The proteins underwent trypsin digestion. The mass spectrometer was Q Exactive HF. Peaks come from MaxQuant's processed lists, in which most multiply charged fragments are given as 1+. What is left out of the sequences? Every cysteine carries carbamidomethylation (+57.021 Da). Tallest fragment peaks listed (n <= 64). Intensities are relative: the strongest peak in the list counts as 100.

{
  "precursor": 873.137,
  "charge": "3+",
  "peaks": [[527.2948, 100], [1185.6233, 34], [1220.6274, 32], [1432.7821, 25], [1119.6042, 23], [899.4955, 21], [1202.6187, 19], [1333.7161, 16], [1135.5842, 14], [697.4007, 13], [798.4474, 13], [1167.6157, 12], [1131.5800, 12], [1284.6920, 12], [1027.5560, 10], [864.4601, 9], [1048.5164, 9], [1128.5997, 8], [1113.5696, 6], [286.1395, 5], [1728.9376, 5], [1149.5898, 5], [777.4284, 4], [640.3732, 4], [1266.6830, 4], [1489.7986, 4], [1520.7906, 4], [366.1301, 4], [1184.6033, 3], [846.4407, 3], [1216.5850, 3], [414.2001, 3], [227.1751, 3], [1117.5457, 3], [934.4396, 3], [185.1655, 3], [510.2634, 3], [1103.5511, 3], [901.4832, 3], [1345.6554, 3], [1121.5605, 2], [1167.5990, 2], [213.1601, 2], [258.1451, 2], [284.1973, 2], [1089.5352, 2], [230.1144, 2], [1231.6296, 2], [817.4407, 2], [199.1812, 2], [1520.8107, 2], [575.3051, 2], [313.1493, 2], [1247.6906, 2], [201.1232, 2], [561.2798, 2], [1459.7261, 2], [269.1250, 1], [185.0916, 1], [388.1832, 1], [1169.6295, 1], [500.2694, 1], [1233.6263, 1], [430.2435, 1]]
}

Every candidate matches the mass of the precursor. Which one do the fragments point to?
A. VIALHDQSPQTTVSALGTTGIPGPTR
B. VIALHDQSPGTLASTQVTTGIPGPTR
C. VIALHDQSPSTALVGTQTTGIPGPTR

It is C, VIALHDQSPSTALVGTQTTGIPGPTR. Totals of matched b and y ions: 11 for A, 11 for B and 21 for C.

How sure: very strong
Labelled peaks: 430.24: y4, 527.29: y5, 640.37: y6, 697.40: y7, 798.45: y8, 899.50: y9, 1027.56: y10, 1128.60: y11, 1185.62: y12, 1284.69: y13, 1167.60: y23++, 213.16: b2, 284.20: b3, 777.43: b7, 864.46: b8, 1149.59: b11, 575.31: b11++, 1220.63: b12, 1333.72: b13, 1432.78: b14, 1489.80: b15, 510.26: y5-NH3, 1167.62: y12-H2O, 1266.68: y13-H2O, 846.44: b8-H2O, 1131.58: b11-H2O, 1202.62: b12-H2O, 901.48: b18-H2O++, 185.17: a2, 185.09: int SP, 230.11: int TQ, 258.15: int VGT, 286.14: int PST, 313.15: int QSP, 388.18: int GTQT